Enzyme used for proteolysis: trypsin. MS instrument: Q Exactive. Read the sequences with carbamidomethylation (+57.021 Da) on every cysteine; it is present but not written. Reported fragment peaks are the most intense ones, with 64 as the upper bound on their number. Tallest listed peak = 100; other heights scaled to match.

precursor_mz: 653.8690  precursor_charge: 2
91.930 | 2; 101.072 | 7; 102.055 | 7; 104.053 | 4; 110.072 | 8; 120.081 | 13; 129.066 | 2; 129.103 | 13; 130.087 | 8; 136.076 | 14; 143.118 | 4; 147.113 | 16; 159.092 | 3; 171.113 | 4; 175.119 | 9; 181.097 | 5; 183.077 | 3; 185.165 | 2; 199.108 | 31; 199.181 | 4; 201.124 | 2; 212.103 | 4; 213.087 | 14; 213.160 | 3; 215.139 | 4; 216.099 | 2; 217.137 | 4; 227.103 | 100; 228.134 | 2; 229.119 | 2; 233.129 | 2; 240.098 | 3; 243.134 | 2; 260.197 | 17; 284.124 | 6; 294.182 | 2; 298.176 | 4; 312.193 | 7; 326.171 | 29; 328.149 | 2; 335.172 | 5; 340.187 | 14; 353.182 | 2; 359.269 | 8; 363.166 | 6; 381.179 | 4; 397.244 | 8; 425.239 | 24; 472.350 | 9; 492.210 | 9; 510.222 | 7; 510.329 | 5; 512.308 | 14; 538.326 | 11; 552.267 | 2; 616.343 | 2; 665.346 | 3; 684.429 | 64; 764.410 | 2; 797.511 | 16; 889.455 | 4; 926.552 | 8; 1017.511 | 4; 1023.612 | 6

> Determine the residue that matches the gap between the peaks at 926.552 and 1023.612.
It works out to 97.060, which fits proline (P) (residue mass 97.053).

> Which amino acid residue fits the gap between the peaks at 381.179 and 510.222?
The peaks are 129.043 apart, matching glutamate (E) with residue mass 129.043.

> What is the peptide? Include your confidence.
* [Gln->pyro-Glu]-QATPEIPDIVLK: near certain, 99%

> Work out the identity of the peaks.
101.072 is imm Q, 102.055 is imm E, 129.103 is y1-H2O+, 130.087 is y1-NH3+, 147.113 is y1+, 183.077 is b2+, 260.197 is y2+, 284.124 is b3+, 326.171 is int. IPD, 328.149 is int. TPE, 340.187 is int. PEI, 353.182 is a4+, 359.269 is y3+, 363.166 is b4-H2O+, 381.179 is b4+, 425.239 is int. PDIV, 472.350 is y4+, 492.210 is b5-H2O+, 510.222 is b5+, 512.308 is y9++, 538.326 is int. PDIVL, 552.267 is int. PEIPD, 684.429 is y6+, 797.511 is y7+, 926.552 is y8+, 1023.612 is y9+